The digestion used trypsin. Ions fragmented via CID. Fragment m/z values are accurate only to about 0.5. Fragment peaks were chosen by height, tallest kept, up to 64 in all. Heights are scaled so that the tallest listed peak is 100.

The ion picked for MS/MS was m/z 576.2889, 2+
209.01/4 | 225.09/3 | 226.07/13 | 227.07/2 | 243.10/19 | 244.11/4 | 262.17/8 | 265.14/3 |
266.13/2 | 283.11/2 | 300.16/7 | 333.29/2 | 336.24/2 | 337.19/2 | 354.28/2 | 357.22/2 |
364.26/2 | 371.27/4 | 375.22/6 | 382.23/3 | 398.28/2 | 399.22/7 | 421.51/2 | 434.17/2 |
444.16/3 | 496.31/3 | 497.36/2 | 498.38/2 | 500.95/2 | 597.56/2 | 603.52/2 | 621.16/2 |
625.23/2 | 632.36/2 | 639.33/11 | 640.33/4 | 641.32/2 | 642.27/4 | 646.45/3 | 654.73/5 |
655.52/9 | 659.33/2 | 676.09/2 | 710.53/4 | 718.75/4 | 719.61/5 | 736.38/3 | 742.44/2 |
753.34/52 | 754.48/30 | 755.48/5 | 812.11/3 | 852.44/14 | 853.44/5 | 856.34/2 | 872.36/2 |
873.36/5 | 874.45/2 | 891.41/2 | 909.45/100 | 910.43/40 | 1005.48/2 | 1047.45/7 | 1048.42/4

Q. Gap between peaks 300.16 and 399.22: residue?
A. For a gap of 99.06, the match is valine (V), with residue mass 99.07.

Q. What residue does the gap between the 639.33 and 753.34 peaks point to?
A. The peaks are 114.01 apart, matching asparagine (N) with residue mass 114.04.

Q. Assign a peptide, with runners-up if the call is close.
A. NQGVNYTLDK
Certainty: almost certain, 99%

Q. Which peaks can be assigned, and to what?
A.
| m/z | ion |
|---|---|
| 262.17 | y2 |
| 375.22 | y3 |
| 639.33 | y5 |
| 753.34 | y6 |
| 852.44 | y7 |
| 909.45 | y8 |
| 243.10 | b2 |
| 300.16 | b3 |
| 399.22 | b4 |
| 1005.48 | b9 |
| 357.22 | y3-H2O |
| 736.38 | y6-NH3 |
| 891.41 | y8-H2O |
| 225.09 | b2-H2O |
| 226.07 | b2-NH3 |
| 283.11 | b3-NH3 |
| 382.23 | b4-NH3 |
| 872.36 | b8-H2O |
| 873.36 | b8-NH3 |
| 371.27 | a4 |
| 640.33 | y5+i |
| 754.48 | y6+i |
| 853.44 | y7+i |
| 874.45 | b8-NH3+i |
| 910.43 | y8+i |

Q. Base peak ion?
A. m/z 909.45 is labelled y8, which refers to the last 8 residues (GVNYTLDK), charge 1+.

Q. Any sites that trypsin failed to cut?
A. The peptide contains none.

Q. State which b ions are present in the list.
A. b2, b3, b4 and b9.